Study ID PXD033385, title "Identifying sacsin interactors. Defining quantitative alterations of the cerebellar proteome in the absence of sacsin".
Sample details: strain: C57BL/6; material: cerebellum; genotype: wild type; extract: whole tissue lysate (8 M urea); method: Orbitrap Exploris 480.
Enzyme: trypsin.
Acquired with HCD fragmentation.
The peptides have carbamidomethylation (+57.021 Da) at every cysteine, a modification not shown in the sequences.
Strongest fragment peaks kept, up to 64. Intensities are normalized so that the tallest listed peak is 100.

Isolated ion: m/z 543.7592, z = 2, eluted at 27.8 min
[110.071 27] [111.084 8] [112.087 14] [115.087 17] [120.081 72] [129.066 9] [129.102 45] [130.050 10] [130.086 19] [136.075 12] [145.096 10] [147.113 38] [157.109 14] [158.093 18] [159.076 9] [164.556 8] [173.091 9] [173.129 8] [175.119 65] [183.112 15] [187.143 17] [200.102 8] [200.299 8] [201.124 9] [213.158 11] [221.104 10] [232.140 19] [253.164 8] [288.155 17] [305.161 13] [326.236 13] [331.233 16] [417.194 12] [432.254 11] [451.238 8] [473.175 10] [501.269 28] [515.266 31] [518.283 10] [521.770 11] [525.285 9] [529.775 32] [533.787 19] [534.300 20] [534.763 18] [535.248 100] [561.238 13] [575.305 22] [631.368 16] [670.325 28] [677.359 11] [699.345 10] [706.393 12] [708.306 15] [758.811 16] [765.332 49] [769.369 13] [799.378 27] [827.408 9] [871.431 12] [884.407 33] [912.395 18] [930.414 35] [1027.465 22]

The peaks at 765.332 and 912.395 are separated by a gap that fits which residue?
Spacing 147.063 -> phenylalanine (F), residue mass 147.068.

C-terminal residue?
R (arginine).

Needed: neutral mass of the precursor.
Applying (m/z − 1.00728) × 2 yields 1085.504 Da.

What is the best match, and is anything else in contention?
RMESGFGFR
Match confidence: 99%
Close rivals: n/a

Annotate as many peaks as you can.
m/z 112.09: R-NH3 immonium
m/z 120.08: F immonium
m/z 157.11: y1-H2O
m/z 158.09: y1-NH3
m/z 175.12: y1
m/z 305.16: y2-NH3
m/z 417.19: b3
m/z 534.76: p-H2O 2+
m/z 535.25: p-NH3 2+
m/z 561.24: b5
m/z 670.33: y6
m/z 708.31: b6
m/z 765.33: b7
m/z 799.38: y7
m/z 884.41: a8
m/z 912.40: b8
m/z 930.41: y8

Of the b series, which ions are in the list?
b3, b5, b6, b7 and b8.

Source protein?
Membrane-associated guanylate kinase, WW and PDZ domain-containing protein 2 (MAGI2, Q86UL8, Homo sapiens), residues 783 to 791; number of other genes with the same peptide: 2.

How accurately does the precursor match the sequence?
The expected m/z is 543.7611, making the error -3.5 ppm.